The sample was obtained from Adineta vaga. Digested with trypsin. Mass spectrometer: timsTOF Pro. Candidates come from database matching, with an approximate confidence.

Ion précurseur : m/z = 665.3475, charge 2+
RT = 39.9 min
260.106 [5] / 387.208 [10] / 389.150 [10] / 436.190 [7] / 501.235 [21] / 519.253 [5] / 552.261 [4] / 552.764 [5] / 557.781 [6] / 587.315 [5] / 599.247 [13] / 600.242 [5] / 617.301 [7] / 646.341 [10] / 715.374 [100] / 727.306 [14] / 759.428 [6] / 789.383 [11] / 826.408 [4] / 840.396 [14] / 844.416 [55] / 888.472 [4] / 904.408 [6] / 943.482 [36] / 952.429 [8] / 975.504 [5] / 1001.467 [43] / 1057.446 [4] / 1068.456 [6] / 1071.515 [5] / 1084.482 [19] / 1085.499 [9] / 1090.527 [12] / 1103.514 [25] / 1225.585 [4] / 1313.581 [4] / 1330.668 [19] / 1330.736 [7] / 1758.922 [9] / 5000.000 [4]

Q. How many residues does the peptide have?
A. 11 residues long.

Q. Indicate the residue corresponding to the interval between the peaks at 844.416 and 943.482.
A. Subtraction gives 99.066, which matches the residue mass of valine (V) (99.068).

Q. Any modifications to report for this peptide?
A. Yes: carbamidomethylation on C3.

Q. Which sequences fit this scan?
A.
  LLC(cam)VEPVENTR, 99%

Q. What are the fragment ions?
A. int C(cam)V (260.106) | b3 (387.208) | int C(cam)VE (389.150) | y4 (519.253) | y9^2 (552.261) | y9^2 13C (552.764) | y6 (715.374) | y7-18 (826.408) | y7 (844.416) | y8 (943.482) | y9-18 (1085.499) | y9 (1103.514)
Likely interfering peptide: MLDQLQYC(cam)EK/2 at m/z 664.31, with y3 (436.190) | y4 (599.247) | y5 (727.306) | y6 (840.396)